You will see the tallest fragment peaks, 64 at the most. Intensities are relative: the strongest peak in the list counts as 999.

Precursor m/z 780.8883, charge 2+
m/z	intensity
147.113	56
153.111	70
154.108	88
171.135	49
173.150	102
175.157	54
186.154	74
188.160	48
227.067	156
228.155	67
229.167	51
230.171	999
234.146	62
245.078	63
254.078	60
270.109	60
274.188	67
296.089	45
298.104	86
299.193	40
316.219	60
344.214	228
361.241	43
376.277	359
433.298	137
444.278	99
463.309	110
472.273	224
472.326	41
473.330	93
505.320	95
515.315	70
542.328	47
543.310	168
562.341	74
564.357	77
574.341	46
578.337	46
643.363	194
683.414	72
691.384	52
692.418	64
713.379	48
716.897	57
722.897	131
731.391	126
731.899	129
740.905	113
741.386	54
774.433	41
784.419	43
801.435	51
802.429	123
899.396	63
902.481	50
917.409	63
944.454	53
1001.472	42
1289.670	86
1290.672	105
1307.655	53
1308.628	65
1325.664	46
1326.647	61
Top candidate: [+229.1629]-NQATSASS[+79.9663]EK[+229.1629]
How sure: 0.85
Lower-ranked matches: [+229.1629]-NQATSAS[+79.9663]SEK[+229.1629] (confidence 0.15)
The fragments leave the site open.
Modified residues: a TMT 6/10/11-plex tag on the N-terminus, phosphorylation on S8 and a TMT 6/10/11-plex tag on K10
Theoretical neutral mass: 1559.7598 Da
Precursor mass error: +1.4 ppm
Matched intensity: 45%
Protein's organism: Mus musculus
Neutral mass: 1559.762 Da
Order not fixed by the main ion series: T4-S5, S7-S8
Annotated peaks (best match): 230.171 is cleaved tag, 316.219 is a1, 344.214 is b1, 376.277 is y1, 444.278 is a2, 472.273 is b2, 505.320 is y2, 515.315 is a3, 543.310 is b3, 574.341 is y3-H3PO4, 713.379 is b5-H2O, 731.391 is b5, 731.899 is precursor-H3PO4++, 774.433 is a6, 784.419 is b6-H2O, 802.429 is b6

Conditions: Biological source: Mus musculus. Sample details: strain: C57BL/6J; material: pancreatic islets.